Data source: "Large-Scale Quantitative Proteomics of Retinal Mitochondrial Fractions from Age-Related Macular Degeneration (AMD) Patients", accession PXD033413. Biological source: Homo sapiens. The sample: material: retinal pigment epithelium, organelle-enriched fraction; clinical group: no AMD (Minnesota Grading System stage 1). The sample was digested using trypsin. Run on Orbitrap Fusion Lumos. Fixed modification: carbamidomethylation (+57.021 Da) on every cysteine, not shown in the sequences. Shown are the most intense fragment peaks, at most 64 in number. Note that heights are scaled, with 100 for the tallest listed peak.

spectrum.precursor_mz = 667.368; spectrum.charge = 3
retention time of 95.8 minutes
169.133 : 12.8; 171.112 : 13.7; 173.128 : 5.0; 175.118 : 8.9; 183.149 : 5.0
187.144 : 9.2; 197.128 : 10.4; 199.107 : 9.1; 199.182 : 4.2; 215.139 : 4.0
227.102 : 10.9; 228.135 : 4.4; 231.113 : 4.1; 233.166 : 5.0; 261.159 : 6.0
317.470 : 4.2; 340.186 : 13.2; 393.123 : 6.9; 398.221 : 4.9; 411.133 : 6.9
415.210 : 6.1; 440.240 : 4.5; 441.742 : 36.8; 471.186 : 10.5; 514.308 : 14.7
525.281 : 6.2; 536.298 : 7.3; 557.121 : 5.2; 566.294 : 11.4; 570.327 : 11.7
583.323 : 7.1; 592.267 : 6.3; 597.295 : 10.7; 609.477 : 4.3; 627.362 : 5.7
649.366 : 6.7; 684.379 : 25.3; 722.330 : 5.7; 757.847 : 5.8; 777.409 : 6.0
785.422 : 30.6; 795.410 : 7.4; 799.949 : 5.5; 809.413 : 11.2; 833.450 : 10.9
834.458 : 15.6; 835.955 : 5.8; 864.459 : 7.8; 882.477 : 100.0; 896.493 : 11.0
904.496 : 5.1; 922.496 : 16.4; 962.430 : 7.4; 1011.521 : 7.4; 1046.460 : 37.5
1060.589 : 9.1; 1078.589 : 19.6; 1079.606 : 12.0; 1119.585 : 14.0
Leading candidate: GIVNGAAPELPVPTGGPAVGAR
Confidence in the match: 0.90
Not ruled out: none
PTMs: none
Chemical formula: C88H146N26O27
Calculated monoisotopic mass: 1999.0851 Da
Matched intensity: 56%
Cleavages seen: 10 of 21
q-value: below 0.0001
Protein: V-type proton ATPase subunit B, brain isoform (ATP6V1B2, P21281)
Taxon: Homo sapiens
Observed mass: 1999.082 Da
Residues whose order the peaks leave open: G1-I2, V3-A7, P8-E9, P11-V12, P17-A21
Interpreted peaks:
882.477 → y10
441.742 → y10^2+
785.422 → y9
684.379 → y8
1078.589 → y12
922.496 → b10
171.112 → b2
340.186 → PEL internal
169.133 → PV-28 internal
570.327 → y6
566.294 → b7-17
809.413 → b9
227.102 → PE internal
197.128 → PV internal
199.107 → PT internal
1060.589 → y12-18
175.118 → y1
864.459 → y10-18
583.323 → b7
627.362 → y7
904.496 → b10-18
228.135 → AVG internal